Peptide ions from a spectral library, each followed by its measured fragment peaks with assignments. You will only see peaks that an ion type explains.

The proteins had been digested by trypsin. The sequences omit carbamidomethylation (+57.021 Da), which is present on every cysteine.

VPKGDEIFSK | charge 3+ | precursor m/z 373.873
923.484 ... 17% "y8"
795.386 ... 40% "y7"
640.329 ... 6% "int(PKGDEI)"
626.313 ... 8% "b6"
527.246 ... 8% "int(PKGDE)"
510.771 ... 23% "y9 2+"
494.297 ... 7% "y4"
462.243 ... 11% "y8 2+"
415.181 ... 7% "int(GDEI)"
381.213 ... 29% "y3"
302.098 ... 7% "int(GDE)"
234.145 ... 30% "y2"
226.155 ... 13% "int(PK)"
216.134 ... 6% "y2-H2O"
197.129 ... 10% "b2"
169.134 ... 6% "a2"
147.113 ... 58% "y1"
130.086 ... 26% "y1-NH3"
129.102 ... 100% "y1-H2O"
120.081 ... 52% "imm. F"
Assignment confidence: confident

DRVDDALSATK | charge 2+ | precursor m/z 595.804
1044.496 ... 21% "b10"
1026.479 ... 16% "b10-H2O"
1016.498 ... 31% "a10"
943.446 ... 59% "b9"
915.451 ... 62% "a9"
872.407 ... 57% "b8"
854.398 ... 54% "b8-H2O"
844.413 ... 15% "a8"
820.404 ... 5% "y8"
785.376 ... 72% "b7"
757.382 ... 32% "a7"
705.376 ... 10% "y7"
672.293 ... 77% "b6"
601.256 ... 80% "b5"
590.351 ... 17% "y6"
586.797 ... 36% "prec-H2O 2+"
538.289 ... 53% "y10 2+"
529.281 ... 5% "y10-H2O 2+"
486.229 ... 46% "b4"
436.708 ... 9% "b8 2+"
427.702 ... 15% "b8-H2O 2+"
406.229 ... 34% "y4"
319.197 ... 20% "y3"
272.135 ... 10% "b2"
260.124 ... 9% "int(SAT)"
255.108 ... 28% "b2-NH3"
248.160 ... 100% "y2"
230.149 ... 30% "y2-H2O"
173.092 ... 11% "int(AT)"
147.113 ... 82% "y1"
130.086 ... 49% "y1-NH3"
129.102 ... 80% "y1-H2O"
Assignment confidence: confident

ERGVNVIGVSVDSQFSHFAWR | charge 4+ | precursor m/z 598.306
1280.579 ... 24% "y10"
1165.550 ... 18% "y9"
1078.520 ... 11% "y8"
950.459 ... 35% "y7"
825.456 ... 38% "b8"
811.887 ... 23% "y14 2+"
803.392 ... 36% "y6"
768.434 ... 13% "b7"
740.439 ... 8% "a7"
733.842 ... 36% "y12 2+"
716.362 ... 17% "y5"
690.327 ... 12% "y11 2+"
655.350 ... 100% "b6"
640.793 ... 28% "y10 2+"
627.355 ... 66% "a6"
583.279 ... 20% "y9 2+"
579.303 ... 22% "y4"
556.282 ... 58% "b5"
432.234 ... 18% "y3"
361.197 ... 11% "y2"
302.134 ... 9% "int(SVD)"
244.129 ... 11% "int(GVS)"
226.118 ... 10% "int(GVS-H2O)"
187.107 ... 14% "int(VS)"
175.119 ... 17% "y1"
159.113 ... 24% "int(VS-CO)"
157.097 ... 10% "int(GV)"
129.102 ... 30% "int(GV-CO)"
120.081 ... 26% "imm. F"
Assignment confidence: confident